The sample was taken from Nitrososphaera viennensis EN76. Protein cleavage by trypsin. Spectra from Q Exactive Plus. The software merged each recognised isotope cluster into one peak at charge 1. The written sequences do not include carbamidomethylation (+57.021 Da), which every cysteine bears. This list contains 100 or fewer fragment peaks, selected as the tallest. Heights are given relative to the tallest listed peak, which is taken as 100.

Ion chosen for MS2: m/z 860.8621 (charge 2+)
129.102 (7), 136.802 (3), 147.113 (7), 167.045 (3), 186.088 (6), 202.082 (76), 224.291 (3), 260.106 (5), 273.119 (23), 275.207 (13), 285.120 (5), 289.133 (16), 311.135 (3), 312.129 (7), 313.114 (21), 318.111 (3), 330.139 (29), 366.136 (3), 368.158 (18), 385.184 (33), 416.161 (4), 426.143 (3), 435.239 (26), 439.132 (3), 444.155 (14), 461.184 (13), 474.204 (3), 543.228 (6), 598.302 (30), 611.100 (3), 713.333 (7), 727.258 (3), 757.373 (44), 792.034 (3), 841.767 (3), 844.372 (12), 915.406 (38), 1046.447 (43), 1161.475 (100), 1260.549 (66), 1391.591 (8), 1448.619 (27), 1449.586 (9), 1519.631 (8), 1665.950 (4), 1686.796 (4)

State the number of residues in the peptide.
Residue count: 15.

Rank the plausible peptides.
SNAGMVDMAMDYCKK (99%)

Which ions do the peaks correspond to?
y9 1161.475, b2 202.082, y10 1260.549, y8 1046.447, y7 915.406, y4 598.302, b4 330.139, y12 1448.619, y3 435.239, b3 273.119, b4-NH3 313.114, internal CK 289.133, b5-NH3 444.155, y2 275.207, b5 461.184, y6 844.372, y11 1391.591, y13 1519.631, y5 713.333, y1 147.113, b4-H2O 312.129, y1-H2O 129.102, b6-NH3 543.228, internal NA 186.088, internal AGM 260.106, internal DYC 439.132, internal DMA 318.111

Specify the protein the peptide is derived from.
Hydroxyacyl-CoA dehydrogenase (NVIE_010920, A0A060HP25), residues 162 to 176.